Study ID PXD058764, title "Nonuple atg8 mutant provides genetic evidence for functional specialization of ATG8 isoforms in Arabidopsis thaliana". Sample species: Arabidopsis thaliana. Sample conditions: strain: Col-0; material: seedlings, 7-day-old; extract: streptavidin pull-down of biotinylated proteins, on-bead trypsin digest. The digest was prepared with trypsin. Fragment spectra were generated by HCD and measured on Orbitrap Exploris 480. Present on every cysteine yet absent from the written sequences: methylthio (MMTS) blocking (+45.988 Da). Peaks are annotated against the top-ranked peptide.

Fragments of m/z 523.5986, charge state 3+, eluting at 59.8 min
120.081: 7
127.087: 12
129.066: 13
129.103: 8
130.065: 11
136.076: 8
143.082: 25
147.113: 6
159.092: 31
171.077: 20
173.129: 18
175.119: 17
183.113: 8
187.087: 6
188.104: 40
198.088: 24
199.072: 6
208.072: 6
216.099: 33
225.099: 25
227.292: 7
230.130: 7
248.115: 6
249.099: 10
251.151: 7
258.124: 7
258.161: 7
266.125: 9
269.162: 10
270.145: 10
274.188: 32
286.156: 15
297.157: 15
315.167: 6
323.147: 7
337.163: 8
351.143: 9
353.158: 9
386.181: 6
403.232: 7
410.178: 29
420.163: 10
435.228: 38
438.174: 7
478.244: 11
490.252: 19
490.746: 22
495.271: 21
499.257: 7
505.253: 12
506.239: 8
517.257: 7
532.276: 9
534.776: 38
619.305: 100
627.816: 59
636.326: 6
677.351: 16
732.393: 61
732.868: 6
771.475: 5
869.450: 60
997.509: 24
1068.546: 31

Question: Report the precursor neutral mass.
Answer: The neutral mass is 1567.774 Da, from (m/z − 1.00728) × 3.

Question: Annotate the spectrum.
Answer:
- 175.119: y1
- 274.188: y2
- 403.232: y3
- 532.276: y4
- 619.305: y5
- 732.393: y6
- 869.450: y7
- 435.228: y7++
- 997.509: y8
- 499.257: y8++
- 1068.546: y9
- 534.776: y9++
- 627.816: y10++
- 677.351: y11++
- 216.099: b2
- 315.167: b3
- 258.124: y4-NH3++
- 490.252: y8-H2O++
- 490.746: y8-NH3++
- 198.088: b2-H2O
- 199.072: b2-NH3
- 297.157: b3-H2O
- 188.104: a2
- 251.151: int(HL)
- 258.161: int(VW-CO)
- 266.125: int(QH)
- 286.156: int(VW)
- 337.163: int(AQH)
- 386.181: int(WAQ)
- 159.092: imm(W)

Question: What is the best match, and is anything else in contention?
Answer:
1) NTVWAQHLSEEVR | confident

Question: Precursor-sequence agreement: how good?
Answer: Error in ppm: -0.2 (calculated m/z 523.5987).

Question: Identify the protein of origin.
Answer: Large ribosomal subunit protein uL3z (ARP1, P17094), residues 103 to 115; the same sequence is also encoded elsewhere (other genes: 6).

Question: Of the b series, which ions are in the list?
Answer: b2 and b3.